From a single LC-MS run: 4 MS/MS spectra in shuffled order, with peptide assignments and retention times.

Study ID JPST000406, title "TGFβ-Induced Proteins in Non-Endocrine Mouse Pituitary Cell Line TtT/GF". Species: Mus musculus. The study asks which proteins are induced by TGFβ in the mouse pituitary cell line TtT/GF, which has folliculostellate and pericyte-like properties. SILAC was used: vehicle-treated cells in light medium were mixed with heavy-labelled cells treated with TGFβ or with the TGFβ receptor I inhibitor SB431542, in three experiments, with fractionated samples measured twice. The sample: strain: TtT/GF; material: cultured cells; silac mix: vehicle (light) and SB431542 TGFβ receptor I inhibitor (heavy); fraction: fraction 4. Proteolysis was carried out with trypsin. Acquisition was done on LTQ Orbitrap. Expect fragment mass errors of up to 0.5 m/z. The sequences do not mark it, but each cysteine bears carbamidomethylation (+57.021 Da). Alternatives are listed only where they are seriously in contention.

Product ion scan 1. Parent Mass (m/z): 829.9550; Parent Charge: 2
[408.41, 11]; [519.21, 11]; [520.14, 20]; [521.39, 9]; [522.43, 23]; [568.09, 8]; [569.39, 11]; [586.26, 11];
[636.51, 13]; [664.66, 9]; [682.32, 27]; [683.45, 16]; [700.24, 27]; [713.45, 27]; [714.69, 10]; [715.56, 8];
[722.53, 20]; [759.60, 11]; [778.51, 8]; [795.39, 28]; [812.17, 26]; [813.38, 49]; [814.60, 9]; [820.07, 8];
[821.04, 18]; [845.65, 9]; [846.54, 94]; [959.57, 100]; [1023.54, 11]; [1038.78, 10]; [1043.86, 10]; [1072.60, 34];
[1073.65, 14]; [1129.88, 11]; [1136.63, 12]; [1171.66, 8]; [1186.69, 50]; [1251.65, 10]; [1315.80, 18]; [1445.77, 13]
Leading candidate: SQQEGGILPLLDSPAK[+6.0201]
Chance of being right: 0.99
Could also be: none close
Peak labels:
[408.41, 11] = ?; [519.21, 11] = ?; [520.14, 20] = ?; [521.39, 9] = ?; [522.43, 23] = ?; [568.09, 8] = ?; [569.39, 11] = ?; [586.26, 11] = ?;
[636.51, 13] = ?; [664.66, 9] = ?; [682.32, 27] = b7-H2O; [683.45, 16] = ?; [700.24, 27] = b7; [713.45, 27] = ?; [714.69, 10] = ?; [715.56, 8] = ?;
[722.53, 20] = y14²⁺; [759.60, 11] = ?; [778.51, 8] = ?; [795.39, 28] = b8-H2O; [812.17, 26] = ?; [813.38, 49] = b8; [814.60, 9] = ?; [820.07, 8] = ?;
[821.04, 18] = prec-H2O²⁺; [845.65, 9] = ?; [846.54, 94] = y8; [959.57, 100] = y9; [1023.54, 11] = b10; [1038.78, 10] = ?; [1043.86, 10] = ?; [1072.60, 34] = y10;
[1073.65, 14] = y10 iso1; [1129.88, 11] = ?; [1136.63, 12] = b11; [1171.66, 8] = ?; [1186.69, 50] = y12; [1251.65, 10] = b12; [1315.80, 18] = y13; [1445.77, 13] = ?
Eluted at 66.1 min

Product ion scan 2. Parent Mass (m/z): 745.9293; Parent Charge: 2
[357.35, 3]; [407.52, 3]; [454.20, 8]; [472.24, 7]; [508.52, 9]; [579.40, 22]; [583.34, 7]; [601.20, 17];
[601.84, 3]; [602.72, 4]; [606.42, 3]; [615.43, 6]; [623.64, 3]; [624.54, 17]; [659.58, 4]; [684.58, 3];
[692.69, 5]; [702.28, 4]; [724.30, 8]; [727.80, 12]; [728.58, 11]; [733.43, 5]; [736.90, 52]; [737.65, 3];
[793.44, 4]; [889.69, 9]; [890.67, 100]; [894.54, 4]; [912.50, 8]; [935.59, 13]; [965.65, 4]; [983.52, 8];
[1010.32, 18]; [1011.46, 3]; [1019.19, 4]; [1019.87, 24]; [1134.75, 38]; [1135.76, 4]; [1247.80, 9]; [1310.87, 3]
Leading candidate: SGVLDEPTIATILR[+6.0201]
Chance of being right: 0.99
Could also be: none close
Peak labels:
[357.35, 3] = b4; [407.52, 3] = y3; [454.20, 8] = b5-H2O; [472.24, 7] = b5; [508.52, 9] = y4; [579.40, 22] = y5; [583.34, 7] = b6-H2O; [601.20, 17] = b6;
[601.84, 3] = ?; [602.72, 4] = ?; [606.42, 3] = ?; [615.43, 6] = y11-H2O²⁺; [623.64, 3] = ?; [624.54, 17] = y11²⁺; [659.58, 4] = ?; [684.58, 3] = ?;
[692.69, 5] = y6; [702.28, 4] = ?; [724.30, 8] = ?; [727.80, 12] = ?; [728.58, 11] = ?; [733.43, 5] = ?; [736.90, 52] = prec-H2O²⁺; [737.65, 3] = ?;
[793.44, 4] = y7; [889.69, 9] = ?; [890.67, 100] = y8; [894.54, 4] = b9-H2O; [912.50, 8] = b9; [935.59, 13] = ?; [965.65, 4] = b10-H2O; [983.52, 8] = b10;
[1010.32, 18] = ?; [1011.46, 3] = ?; [1019.19, 4] = ?; [1019.87, 24] = y9; [1134.75, 38] = y10; [1135.76, 4] = y10 iso1; [1247.80, 9] = y11; [1310.87, 3] = b13
Eluted at 76.0 min

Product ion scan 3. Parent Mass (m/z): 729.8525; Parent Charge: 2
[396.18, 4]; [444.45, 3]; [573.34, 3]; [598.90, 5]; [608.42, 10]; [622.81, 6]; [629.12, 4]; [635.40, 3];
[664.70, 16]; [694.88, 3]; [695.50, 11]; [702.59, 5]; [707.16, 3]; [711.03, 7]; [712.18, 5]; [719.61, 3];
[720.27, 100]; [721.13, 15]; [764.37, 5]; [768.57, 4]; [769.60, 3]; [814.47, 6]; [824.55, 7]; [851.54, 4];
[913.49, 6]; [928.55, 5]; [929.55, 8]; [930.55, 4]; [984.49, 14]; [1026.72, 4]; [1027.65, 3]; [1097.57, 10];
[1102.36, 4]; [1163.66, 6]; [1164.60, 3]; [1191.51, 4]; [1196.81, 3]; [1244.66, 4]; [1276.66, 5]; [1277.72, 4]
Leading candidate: YVVLCESPQDSR[+6.0201]
Chance of being right: 0.99
Could also be: none close
Peak labels:
[396.18, 4] = ?; [444.45, 3] = ?; [573.34, 3] = ?; [598.90, 5] = y10²⁺; [608.42, 10] = y5; [622.81, 6] = ?; [629.12, 4] = ?; [635.40, 3] = b5;
[664.70, 16] = ?; [694.88, 3] = ?; [695.50, 11] = y6; [702.59, 5] = ?; [707.16, 3] = ?; [711.03, 7] = ?; [712.18, 5] = ?; [719.61, 3] = ?;
[720.27, 100] = ?; [721.13, 15] = ?; [764.37, 5] = b6; [768.57, 4] = ?; [769.60, 3] = ?; [814.47, 6] = ?; [824.55, 7] = y7; [851.54, 4] = b7;
[913.49, 6] = ?; [928.55, 5] = ?; [929.55, 8] = ?; [930.55, 4] = ?; [984.49, 14] = y8; [1026.72, 4] = ?; [1027.65, 3] = ?; [1097.57, 10] = y9;
[1102.36, 4] = ?; [1163.66, 6] = a10; [1164.60, 3] = ?; [1191.51, 4] = b10; [1196.81, 3] = y10; [1244.66, 4] = ?; [1276.66, 5] = ?; [1277.72, 4] = ?
Eluted at 34.0 min

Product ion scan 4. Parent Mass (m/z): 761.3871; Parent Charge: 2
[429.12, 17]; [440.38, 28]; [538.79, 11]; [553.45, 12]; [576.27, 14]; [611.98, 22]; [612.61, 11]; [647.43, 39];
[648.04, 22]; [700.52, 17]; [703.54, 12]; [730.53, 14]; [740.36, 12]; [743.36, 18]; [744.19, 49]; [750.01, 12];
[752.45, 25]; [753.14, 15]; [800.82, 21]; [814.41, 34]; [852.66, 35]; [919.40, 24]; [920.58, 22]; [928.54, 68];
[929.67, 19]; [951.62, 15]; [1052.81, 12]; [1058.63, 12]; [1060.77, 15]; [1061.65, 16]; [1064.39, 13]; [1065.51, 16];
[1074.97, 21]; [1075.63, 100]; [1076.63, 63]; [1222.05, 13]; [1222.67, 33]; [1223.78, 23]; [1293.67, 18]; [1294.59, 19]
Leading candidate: EVAFFNNFLTDAK[+6.0201]
Chance of being right: 0.99
Could also be: none close
Peak labels:
[429.12, 17] = ?; [440.38, 28] = y4; [538.79, 11] = ?; [553.45, 12] = y5; [576.27, 14] = b5-H2O; [611.98, 22] = y10²⁺; [612.61, 11] = ?; [647.43, 39] = y11²⁺;
[648.04, 22] = ?; [700.52, 17] = y6; [703.54, 12] = ?; [730.53, 14] = ?; [740.36, 12] = ?; [743.36, 18] = ?; [744.19, 49] = ?; [750.01, 12] = ?;
[752.45, 25] = prec-H2O²⁺; [753.14, 15] = ?; [800.82, 21] = ?; [814.41, 34] = y7; [852.66, 35] = ?; [919.40, 24] = ?; [920.58, 22] = ?; [928.54, 68] = y8;
[929.67, 19] = y8 iso1; [951.62, 15] = ?; [1052.81, 12] = ?; [1058.63, 12] = ?; [1060.77, 15] = ?; [1061.65, 16] = ?; [1064.39, 13] = ?; [1065.51, 16] = b9-NH3;
[1074.97, 21] = ?; [1075.63, 100] = y9; [1076.63, 63] = y9 iso1; [1222.05, 13] = ?; [1222.67, 33] = y10; [1223.78, 23] = y10 iso1; [1293.67, 18] = y11; [1294.59, 19] = ?
Eluted at 81.6 min